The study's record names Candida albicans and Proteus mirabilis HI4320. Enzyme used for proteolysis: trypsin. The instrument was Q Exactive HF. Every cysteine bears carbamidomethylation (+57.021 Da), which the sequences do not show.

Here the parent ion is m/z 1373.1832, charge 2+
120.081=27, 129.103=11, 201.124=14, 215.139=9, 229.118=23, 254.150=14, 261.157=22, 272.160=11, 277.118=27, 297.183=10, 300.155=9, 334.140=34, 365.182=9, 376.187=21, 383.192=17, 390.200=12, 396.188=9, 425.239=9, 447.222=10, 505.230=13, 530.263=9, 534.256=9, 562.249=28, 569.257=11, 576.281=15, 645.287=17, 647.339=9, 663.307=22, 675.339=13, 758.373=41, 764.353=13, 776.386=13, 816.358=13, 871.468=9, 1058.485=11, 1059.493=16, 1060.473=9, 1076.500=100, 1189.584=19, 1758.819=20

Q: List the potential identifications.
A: DLFEGITIVGPDGEILPGSATSWENK 99%

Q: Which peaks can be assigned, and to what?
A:
120.081  Imm-F
129.103  y1-18
201.124  a2
215.139  int(IT)
229.118  b2
254.150  int(VGP)
261.157  y2
272.160  int(GIT)
277.118  int(FE)
300.155  int(EGI)
334.140  int(FEG)
376.187  b3
390.200  y3
447.222  int(LFEG)
505.230  b4
534.256  a5
562.249  b5
576.281  y4
647.339  a6
663.307  y5
675.339  b6
758.373  b7-18
764.353  y6
776.386  b7
871.468  b8-18
1058.485  y10-18
1076.500  y10
1189.584  y11